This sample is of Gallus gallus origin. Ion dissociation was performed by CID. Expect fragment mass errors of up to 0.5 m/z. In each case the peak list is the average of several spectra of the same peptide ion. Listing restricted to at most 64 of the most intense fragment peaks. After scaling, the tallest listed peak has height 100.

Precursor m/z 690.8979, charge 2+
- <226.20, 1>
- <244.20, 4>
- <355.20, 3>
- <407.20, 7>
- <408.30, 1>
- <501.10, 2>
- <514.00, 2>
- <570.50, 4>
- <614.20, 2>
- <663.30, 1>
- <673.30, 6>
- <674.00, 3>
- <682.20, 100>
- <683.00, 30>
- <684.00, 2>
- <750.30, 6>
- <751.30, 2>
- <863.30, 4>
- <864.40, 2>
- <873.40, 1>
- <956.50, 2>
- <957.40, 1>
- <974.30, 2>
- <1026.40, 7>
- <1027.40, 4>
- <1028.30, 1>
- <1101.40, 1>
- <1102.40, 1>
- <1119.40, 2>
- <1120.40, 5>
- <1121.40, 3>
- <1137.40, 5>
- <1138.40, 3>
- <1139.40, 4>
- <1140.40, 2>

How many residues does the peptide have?
Length: 11 residues.

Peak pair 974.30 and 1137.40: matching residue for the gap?
The peaks are 163.10 apart, matching tyrosine (Y) with residue mass 163.06.

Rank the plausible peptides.
1. QLIYLSQKYPK (99%)

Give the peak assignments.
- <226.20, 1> n/a
- <244.20, 4> y2
- <355.20, 3> b3
- <407.20, 7> y3
- <408.30, 1> y3 isotope
- <501.10, 2> b4-NH3
- <514.00, 2> n/a
- <570.50, 4> y9++
- <614.20, 2> n/a
- <663.30, 1> n/a
- <673.30, 6> n/a
- <674.00, 3> n/a
- <682.20, 100> parent-H2O++
- <683.00, 30> n/a
- <684.00, 2> n/a
- <750.30, 6> y6
- <751.30, 2> y6 isotope
- <863.30, 4> y7
- <864.40, 2> y7 isotope
- <873.40, 1> n/a
- <956.50, 2> n/a
- <957.40, 1> n/a
- <974.30, 2> b8
- <1026.40, 7> y8
- <1027.40, 4> y8 isotope
- <1028.30, 1> n/a
- <1101.40, 1> n/a
- <1102.40, 1> n/a
- <1119.40, 2> n/a
- <1120.40, 5> b9-NH3
- <1121.40, 3> n/a
- <1137.40, 5> b9
- <1138.40, 3> b9 isotope
- <1139.40, 4> y9
- <1140.40, 2> y9 isotope